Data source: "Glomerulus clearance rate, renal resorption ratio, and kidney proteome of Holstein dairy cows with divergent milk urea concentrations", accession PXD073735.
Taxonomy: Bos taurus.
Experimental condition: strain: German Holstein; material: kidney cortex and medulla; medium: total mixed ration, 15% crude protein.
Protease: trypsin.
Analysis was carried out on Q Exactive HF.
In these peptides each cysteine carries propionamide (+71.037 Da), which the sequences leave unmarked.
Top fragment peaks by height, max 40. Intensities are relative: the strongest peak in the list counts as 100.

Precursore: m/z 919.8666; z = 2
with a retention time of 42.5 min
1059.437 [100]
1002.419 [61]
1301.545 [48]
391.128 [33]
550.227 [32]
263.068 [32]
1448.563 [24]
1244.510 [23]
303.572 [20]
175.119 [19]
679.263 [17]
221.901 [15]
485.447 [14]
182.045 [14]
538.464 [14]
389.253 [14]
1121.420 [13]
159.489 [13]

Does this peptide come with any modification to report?
Yes, it carries oxidation on M2.

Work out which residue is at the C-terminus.
R = arginine.

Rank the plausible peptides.
DM[+15.9949]QFGGQGPPEEMEDR
How sure: near certain
Alternatives: none

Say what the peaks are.
175.12 (y1) | 550.23 (y4) | 679.26 (y5) | 1002.42 (y8) | 1059.44 (y9) | 1244.51 (y11) | 1301.55 (y12) | 263.07 (b2) | 391.13 (b3)

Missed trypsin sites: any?
No site was missed.

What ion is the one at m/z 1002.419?
Peak m/z 1002.419 -> y8: the last 8 residues (PPEEMEDR), charge 1+.

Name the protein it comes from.
Podocalyxin (PODXL, F1MLI8), residues 390 to 405.

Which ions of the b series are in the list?
b2 and b3.